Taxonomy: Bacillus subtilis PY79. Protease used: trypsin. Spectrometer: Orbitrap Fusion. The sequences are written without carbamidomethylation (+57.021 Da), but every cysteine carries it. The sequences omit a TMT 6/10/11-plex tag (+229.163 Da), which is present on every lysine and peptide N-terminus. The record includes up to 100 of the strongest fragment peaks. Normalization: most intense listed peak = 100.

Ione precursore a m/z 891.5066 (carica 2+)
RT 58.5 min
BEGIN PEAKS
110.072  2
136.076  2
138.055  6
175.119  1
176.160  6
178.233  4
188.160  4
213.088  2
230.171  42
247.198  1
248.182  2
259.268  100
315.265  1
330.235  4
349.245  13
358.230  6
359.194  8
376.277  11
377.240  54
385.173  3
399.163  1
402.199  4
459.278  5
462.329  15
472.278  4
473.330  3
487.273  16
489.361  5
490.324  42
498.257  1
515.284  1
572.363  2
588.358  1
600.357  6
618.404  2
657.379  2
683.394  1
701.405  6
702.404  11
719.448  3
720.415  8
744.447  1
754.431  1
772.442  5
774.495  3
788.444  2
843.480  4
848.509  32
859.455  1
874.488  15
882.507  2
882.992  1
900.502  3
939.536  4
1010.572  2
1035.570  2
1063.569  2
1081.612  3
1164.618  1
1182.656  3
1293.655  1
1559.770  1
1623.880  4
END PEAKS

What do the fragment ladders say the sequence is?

From precursor m/z 891.5066 and charge 2+, the neutral mass comes to 1780.999 Da.

y-ion series, C-terminus onward, starting at 19.018 (water plus a proton):
y1 376.277: +357.259 = K(+229.16)
y2 489.361: +113.084 = L/I
y3 618.404: +129.043 = E
y4 719.448: +101.044 = T
y6 939.536: +220.088 = a gap (could be G + Y, in either order)
y7 1010.572: +71.036 = A
y8 1081.612: +71.040 = A
y9 1182.656: +101.044 = T
How far from the last y ion to MH+? 599.35 = a gap of unknown composition

b ladder (N-terminus first), start = proton (1.007):
b1 358.230: +357.223 = Q with the terminal +229.16
b2 487.273: +129.043 = E
b3 600.357: +113.084 = L/I
b4 701.405: +101.048 = T
b5 772.442: +71.037 = A
b6 843.480: +71.038 = A
b7 900.502: +57.022 = G
b8 1063.569: +163.067 = Y
b9 1164.618: +101.049 = T
b10 1293.655: +129.037 = E
From: last b ion; to: whole peptide (MH+ - H2O); difference: 470.34 = a gap (could be K(+229.16) + L/I, in either order)

The matched sequence, QEITAAGYTELK, has a theoretical mass of 1780.998 Da. The ladders do not distinguish L from I.

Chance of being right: 99%
Peak identities:
Y immonium: 136.08
intact tag: 230.17
a1: 330.24
b1: 358.23
y1: 376.28
a2: 459.28
b2: 487.27
y2: 489.36
a3: 572.36
b3: 600.36
y3: 618.40
b4-H2O: 683.39
b4: 701.41
y4: 719.45
a5: 744.45
b5-H2O: 754.43
b5: 772.44
b6: 843.48
precursor-NH3 2+: 882.99
b7: 900.50
y6: 939.54
y7: 1010.57
a8: 1035.57
b8: 1063.57
y8: 1081.61
b9: 1164.62
y9: 1182.66
b10: 1293.66